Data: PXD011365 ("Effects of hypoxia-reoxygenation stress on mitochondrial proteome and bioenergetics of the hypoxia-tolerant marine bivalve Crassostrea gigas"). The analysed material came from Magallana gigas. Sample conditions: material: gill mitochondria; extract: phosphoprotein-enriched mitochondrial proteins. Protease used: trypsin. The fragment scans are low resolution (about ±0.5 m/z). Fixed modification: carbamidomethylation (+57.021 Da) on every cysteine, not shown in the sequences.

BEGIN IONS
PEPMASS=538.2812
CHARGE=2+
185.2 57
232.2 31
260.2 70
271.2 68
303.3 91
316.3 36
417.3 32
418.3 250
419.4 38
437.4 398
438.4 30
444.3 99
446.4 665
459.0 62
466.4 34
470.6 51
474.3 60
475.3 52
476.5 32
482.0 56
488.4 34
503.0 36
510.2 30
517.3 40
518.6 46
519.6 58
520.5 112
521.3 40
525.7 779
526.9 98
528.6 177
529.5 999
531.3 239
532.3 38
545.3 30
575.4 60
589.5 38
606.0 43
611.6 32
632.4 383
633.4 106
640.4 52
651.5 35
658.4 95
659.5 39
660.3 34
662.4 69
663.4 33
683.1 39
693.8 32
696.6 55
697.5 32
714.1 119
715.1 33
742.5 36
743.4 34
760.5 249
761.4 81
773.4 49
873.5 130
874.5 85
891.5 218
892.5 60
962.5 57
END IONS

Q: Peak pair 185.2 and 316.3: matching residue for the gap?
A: Taking the difference yields 131.1, in agreement with methionine (M), residue mass 131.0.

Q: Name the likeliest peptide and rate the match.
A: IAMQTLDAGR 0.99

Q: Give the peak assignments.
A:
ion	m/z
b2+	185.2
y2+	232.2
y3+	303.3
b3+	316.3
y4+	418.3
y4+ 13C	419.4
y8-H2O++	437.4
b4+	444.3
y8++	446.4
a5+	517.3
p-H2O++	529.5
y5+	531.3
y5+ 13C	532.3
b5+	545.3
y6+	632.4
y6+ 13C	633.4
b6-H2O+	640.4
b6+	658.4
b6+ 13C	659.5
y7-H2O+	742.5
y7+	760.5
y7+ 13C	761.4
b7+	773.4
y8-H2O+	873.5
y8+	891.5
y8+ 13C	892.5
y9+	962.5

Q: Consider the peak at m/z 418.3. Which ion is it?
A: Ion: y4+. m/z: 418.3. Corresponds to the last 4 residues (DAGR), charge 1+.

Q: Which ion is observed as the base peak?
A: For m/z 529.5, the assignment is p-H2O++: the whole peptide after loss of water.

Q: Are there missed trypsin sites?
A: None were missed.